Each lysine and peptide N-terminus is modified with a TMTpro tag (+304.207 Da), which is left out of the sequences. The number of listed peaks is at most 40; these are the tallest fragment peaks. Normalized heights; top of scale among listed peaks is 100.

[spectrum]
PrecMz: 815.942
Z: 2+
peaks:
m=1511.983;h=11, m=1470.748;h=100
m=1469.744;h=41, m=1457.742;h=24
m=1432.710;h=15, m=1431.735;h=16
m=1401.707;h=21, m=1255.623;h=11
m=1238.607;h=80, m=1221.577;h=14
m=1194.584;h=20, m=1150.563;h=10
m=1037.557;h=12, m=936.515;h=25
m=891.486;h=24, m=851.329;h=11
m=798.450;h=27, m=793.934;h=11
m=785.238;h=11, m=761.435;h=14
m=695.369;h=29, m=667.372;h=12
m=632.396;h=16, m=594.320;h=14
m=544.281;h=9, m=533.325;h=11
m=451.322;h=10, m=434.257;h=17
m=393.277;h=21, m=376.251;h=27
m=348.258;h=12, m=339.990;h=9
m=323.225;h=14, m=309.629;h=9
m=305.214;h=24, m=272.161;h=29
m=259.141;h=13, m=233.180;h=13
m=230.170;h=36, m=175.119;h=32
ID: AW[Dioxidation]TPVTYTVTR [fairly high]
Theoretical neutral mass: 1629.8687 Da
Matched intensity: 37%
Cleavages seen: 5 of 10
Protein's organism: Mus musculus
Neutral mass: 1629.869 Da
Residues whose order the peaks leave open: P4-V5, T6-T10
Matched peaks: 175.119 -> y1, 259.141 -> y2-NH3, 305.214 -> cleaved tag, 348.258 -> a1, 376.251 -> b1, 594.320 -> b2, 667.372 -> a3, 695.369 -> b3, 891.486 -> b5, 936.515 -> y8, 1037.557 -> y9, 1238.607 -> y10-NH3, 1255.623 -> y10

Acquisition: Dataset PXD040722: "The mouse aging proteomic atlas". Species of origin: Mus musculus. Experimental condition: strain: C57BL/6J; genotype: wild type; mixed in run: ages 6, 15, 24 and 30 months. Protease for the digest: trypsin. Spectra were acquired on Orbitrap Fusion Lumos.